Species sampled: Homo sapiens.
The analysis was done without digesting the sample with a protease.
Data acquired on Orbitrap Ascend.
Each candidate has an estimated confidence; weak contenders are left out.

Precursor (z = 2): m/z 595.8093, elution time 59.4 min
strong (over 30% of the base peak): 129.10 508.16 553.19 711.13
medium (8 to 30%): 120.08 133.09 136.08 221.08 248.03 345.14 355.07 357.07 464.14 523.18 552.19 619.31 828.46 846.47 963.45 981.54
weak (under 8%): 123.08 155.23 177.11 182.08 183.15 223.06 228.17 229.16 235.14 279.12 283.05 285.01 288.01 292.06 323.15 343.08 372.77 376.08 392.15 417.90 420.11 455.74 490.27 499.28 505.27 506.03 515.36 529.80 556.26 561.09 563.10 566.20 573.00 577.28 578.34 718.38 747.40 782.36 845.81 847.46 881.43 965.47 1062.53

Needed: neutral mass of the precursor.
By the relation M = (m/z − 1.00728) × 2, M is 1189.604 Da.

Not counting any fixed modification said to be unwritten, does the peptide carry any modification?
No.

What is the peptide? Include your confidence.
KVFDEKVYY, 0.99

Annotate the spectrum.
120.08 → imm. F
136.08 → imm. Y
182.08 → y1
228.17 → b2
345.14 → y2
490.27 → b4
505.27 → b8²⁺
619.31 → b5
747.40 → b6
828.46 → b7-H2O
846.47 → b7
963.45 → y7

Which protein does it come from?
Heme-binding protein 2 (HEBP2, Q9Y5Z4), residues 167 to 175.

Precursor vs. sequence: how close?
We calculate m/z 595.8082, so the error is +1.8 ppm.